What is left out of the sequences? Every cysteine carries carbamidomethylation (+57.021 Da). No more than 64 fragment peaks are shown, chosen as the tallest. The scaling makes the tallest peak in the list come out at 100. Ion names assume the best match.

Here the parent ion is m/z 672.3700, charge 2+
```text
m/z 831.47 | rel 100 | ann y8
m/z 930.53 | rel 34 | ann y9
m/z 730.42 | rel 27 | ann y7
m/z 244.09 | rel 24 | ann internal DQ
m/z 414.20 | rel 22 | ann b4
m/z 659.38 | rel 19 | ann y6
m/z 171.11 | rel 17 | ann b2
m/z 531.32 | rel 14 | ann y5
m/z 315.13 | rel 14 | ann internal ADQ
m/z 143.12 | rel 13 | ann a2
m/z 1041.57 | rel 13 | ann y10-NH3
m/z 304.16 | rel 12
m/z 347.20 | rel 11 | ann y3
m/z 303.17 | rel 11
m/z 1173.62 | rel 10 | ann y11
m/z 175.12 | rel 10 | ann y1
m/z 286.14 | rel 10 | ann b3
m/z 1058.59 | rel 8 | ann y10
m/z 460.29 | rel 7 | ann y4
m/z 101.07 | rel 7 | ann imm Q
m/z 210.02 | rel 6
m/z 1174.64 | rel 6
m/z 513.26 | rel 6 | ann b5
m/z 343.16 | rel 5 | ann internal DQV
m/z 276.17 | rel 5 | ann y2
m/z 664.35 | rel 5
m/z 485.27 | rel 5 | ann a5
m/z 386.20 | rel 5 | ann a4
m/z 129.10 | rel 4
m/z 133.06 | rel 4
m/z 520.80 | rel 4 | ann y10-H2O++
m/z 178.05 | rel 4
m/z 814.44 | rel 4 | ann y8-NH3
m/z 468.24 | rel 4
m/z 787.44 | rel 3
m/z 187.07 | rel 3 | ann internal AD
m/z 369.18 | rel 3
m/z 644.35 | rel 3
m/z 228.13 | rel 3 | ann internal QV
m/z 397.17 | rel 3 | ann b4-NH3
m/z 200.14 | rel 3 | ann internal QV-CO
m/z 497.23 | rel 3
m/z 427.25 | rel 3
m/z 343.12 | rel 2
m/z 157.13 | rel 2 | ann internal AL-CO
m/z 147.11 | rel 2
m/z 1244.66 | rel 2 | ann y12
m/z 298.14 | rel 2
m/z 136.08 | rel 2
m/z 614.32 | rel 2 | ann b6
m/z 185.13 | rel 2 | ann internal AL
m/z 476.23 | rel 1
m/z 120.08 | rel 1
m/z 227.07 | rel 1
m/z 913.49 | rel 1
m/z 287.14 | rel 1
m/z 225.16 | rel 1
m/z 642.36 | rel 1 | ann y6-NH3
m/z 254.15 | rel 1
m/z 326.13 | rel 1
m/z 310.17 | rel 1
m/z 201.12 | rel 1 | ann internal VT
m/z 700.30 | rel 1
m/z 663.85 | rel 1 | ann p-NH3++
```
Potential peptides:
1) VADQVTAQALATR 0.99
Mods: none
Monoisotopic mass: 1342.7205 Da
Precursor mass error: +3.7 ppm
Explained intensity: 82%
Cleavages seen: 12 of 12
Taxon: Amycolatopsis mediterranei
Precursor neutral mass: 1342.725 Da
Stretches of unproven order: none

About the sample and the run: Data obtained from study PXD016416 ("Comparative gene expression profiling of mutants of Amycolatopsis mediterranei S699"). The sample comes from Amycolatopsis mediterranei S699. Conditions of this sample: material: cells. The enzyme used for digestion was trypsin. The peptides were measured on Q Exactive.